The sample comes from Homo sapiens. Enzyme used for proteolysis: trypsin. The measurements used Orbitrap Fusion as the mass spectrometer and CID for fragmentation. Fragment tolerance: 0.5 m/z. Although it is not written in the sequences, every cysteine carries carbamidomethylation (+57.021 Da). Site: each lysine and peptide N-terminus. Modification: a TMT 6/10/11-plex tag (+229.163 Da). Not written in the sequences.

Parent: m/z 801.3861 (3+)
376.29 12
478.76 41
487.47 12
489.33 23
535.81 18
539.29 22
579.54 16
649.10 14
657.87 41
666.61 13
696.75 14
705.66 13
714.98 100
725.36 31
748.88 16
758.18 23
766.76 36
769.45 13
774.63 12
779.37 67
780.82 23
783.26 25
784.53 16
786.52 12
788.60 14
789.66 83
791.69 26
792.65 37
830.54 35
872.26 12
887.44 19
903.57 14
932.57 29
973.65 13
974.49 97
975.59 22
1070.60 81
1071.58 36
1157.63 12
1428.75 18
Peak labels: 539.29: y4, 725.36: y5 +W, 973.65: y7 +TF, 1070.60: y8 +P, 535.81: y8^2+, 1157.63: y9 +S, 666.61: y11^2+ +SS, 1428.75: y12 +P, 714.98: y12^2+, 758.18: y13^2+ +S, 786.52: b6, 887.44: b7 +T, 974.49: b8 +S, 932.57: b16^2+, 769.45: b6-17, 830.54: b15-18^2+, 487.47: y7^2+ or b3, 579.54: y9^2+ or b10^2+, 975.59: b8 13C
Rank 1: LGSPDSTSPSSSPTFWNYSR
Posterior probability: 0.99
Precursor error: -1.0 ppm; Taxon: Homo sapiens